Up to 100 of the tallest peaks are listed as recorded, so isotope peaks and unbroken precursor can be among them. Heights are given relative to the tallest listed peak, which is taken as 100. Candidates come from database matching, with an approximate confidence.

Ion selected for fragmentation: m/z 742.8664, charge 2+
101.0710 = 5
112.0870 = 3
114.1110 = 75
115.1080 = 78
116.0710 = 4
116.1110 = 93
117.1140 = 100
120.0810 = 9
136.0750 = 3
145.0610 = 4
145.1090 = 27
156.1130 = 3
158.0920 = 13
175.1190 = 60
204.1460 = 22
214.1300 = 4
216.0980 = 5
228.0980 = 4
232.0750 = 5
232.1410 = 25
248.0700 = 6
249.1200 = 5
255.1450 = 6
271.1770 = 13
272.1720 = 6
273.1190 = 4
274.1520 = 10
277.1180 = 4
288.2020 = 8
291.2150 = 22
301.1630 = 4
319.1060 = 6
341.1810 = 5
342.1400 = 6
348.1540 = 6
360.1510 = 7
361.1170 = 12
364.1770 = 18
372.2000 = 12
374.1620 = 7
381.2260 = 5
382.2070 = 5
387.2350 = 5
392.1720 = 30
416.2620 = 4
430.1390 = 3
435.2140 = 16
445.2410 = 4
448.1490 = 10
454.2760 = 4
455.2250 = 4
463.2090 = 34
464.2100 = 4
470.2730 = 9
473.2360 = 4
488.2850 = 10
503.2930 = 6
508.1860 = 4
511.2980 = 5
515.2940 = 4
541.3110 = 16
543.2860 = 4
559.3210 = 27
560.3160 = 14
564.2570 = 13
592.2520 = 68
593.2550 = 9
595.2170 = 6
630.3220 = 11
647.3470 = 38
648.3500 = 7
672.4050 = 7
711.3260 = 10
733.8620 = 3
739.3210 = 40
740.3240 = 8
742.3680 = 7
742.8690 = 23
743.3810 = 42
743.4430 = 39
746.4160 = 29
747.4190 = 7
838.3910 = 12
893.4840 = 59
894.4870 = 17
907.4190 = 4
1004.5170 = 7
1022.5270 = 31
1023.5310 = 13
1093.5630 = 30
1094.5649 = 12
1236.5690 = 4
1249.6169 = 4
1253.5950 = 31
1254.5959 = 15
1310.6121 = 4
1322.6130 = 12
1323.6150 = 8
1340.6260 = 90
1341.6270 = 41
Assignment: [+144.1021]-SC[+57.0215]AEFVSGSQLR
Probability correct: 0.99
PTMs: an iTRAQ 4-plex tag on the N-terminus and carbamidomethylation on C2; Calculated monoisotopic mass: 1483.7211 Da; Precursor mass error: -1.9 ppm; Share of listed intensity explained: 72%; Bonds covered: 11 of 11; Measured neutral mass: 1483.718 Da
Identified fragments: imm(Q) 101.07, imm(R-NH3) 112.09, reporter ion 114.11, reporter ion 115.11, reporter ion 116.11, reporter ion 117.11, imm(F) 120.08, internal SG 145.06, intact tag 145.11, y1-NH3 158.09, y1 175.12, a1 204.15, internal SQ 216.10, internal C[+57.0215]A 232.08, b1 232.14, y2-NH3 271.18, internal GSQ 273.12, internal EF 277.12, y2 288.20, internal AEF 348.15, internal SGSQ 360.15, internal C[+57.0215]AE 361.12, a2 364.18, b2-H2O 374.16, b2 392.17, y3 416.26, a3 435.21, b3 463.21, b3 13C 464.21, y4 503.29, internal C[+57.0215]AEF 508.19, y5-NH3 543.29, y5 560.32, a4 564.26, b4 592.25, b4 13C 593.26, y6-NH3 630.32, y6 647.35, y6 13C 648.35, a5 711.33, prec-H2O(2+) 733.86, b5 739.32, b5 13C 740.32, prec(2+) 742.87, y7 746.42, y7 13C 747.42, b6 838.39, y8 893.48, y8 13C 894.49, y9-H2O 1004.52, y9 1022.53, y9 13C 1023.53, y10 1093.56, y10 13C 1094.56, y11-NH3 1236.57, y11 1253.60, y11 13C 1254.60, b11 1310.61

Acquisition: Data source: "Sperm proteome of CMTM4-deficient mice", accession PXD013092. The sample was prepared from Mus musculus. Conditions of this sample: material: sperm; itraq mix: Cmtm4 knockout and wild type. The protease here was trypsin. MS instrument: Q Exactive.